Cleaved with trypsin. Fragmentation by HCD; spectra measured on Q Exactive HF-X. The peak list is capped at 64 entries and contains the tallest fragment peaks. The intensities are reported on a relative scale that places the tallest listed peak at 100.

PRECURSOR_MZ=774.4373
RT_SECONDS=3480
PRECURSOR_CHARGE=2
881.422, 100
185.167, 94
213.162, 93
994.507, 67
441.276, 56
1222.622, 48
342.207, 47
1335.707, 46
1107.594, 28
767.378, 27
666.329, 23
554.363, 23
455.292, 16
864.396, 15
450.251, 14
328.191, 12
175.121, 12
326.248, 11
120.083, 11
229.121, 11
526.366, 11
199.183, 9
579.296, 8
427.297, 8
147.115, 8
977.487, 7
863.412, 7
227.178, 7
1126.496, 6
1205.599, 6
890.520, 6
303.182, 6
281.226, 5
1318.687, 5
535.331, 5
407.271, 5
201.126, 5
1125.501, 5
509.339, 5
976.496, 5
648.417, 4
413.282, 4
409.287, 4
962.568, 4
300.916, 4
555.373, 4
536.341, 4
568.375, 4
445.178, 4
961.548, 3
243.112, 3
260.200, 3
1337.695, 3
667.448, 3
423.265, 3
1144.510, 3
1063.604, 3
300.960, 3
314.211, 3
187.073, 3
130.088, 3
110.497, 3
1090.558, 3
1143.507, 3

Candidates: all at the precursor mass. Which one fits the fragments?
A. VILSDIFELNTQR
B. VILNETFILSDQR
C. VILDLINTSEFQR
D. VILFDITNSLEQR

C. Counting the matched b and y ions gives 7 for A, 6 for B, 16 for C and 6 for D.

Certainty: 99%
Peak identities: [(881.422, "y7"), (185.167, "a2"), (213.162, "b2"), (994.507, "y8"), (441.276, "b4"), (1222.622, "y10"), (342.207, "int ILD"), (1335.707, "y11"), (1107.594, "y9"), (767.378, "y6"), (666.329, "y5"), (554.363, "b5"), (455.292, "int ILDL"), (864.396, "y7-NH3"), (450.251, "y3"), (175.121, "y1"), (326.248, "b3"), (120.083, "immonium F"), (229.121, "int LD"), (526.366, "a5"), (199.183, "int IL-CO"), (579.296, "y4"), (977.487, "y8-NH3"), (863.412, "y7-H2O"), (227.178, "int IL"), (1205.599, "y10-NH3"), (303.182, "y2"), (1318.687, "y11-NH3"), (201.126, "int LD-CO"), (976.496, "y8-H2O"), (413.282, "a4"), (667.448, "b6"), (423.265, "b4-H2O"), (1090.558, "y9-NH3")]
Likely also present: EGFELLHSDDLTANQIQFLK (3+, m/z 773.40): y1 147.115, b2 187.073, y2 260.200, y3 407.271, y4 535.331, y5 648.417, y7 890.520, b10 1143.507